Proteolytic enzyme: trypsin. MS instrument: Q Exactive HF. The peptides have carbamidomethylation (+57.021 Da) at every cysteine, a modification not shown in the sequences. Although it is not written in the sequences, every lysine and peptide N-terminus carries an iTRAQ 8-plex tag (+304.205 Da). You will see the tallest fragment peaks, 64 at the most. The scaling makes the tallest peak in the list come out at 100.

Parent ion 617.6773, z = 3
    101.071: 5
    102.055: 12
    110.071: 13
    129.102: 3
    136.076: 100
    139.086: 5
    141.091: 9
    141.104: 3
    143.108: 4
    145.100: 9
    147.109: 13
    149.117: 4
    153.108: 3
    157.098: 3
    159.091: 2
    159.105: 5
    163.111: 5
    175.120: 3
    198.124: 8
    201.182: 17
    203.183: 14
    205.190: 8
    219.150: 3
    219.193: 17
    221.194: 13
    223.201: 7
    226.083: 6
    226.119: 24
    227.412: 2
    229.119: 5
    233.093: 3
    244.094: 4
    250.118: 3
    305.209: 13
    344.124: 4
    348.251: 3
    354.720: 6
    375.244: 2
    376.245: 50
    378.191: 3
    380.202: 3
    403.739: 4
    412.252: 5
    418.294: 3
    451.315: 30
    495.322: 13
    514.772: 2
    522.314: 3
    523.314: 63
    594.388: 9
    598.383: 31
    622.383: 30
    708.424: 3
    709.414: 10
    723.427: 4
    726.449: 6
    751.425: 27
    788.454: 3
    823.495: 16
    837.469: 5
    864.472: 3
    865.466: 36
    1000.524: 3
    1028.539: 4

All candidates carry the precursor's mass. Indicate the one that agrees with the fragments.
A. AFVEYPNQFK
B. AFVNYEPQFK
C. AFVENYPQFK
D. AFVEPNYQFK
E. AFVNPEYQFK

Candidate C.

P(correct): 99%
Ion assignments: y1 = 451.315, y2 = 598.383, y3 = 726.449, y4 = 823.495, y4^2 = 412.252, b1 = 376.245, b2 = 523.314, b3 = 622.383, b4 = 751.425, b5 = 865.466, b6 = 1028.539, y3-NH3 = 709.414, y4-NH3^2 = 403.739, a1 = 348.251, a2 = 495.322, a3 = 594.388, a4 = 723.427, a5 = 837.469, int(PQ-CO) = 198.124, int(EN-H2O) = 226.083, int(PQ) = 226.119, int(VE) = 229.119, int(EN) = 244.094, Q immonium = 101.071, E immonium = 102.055, Y immonium = 136.076, cleaved tag = 305.209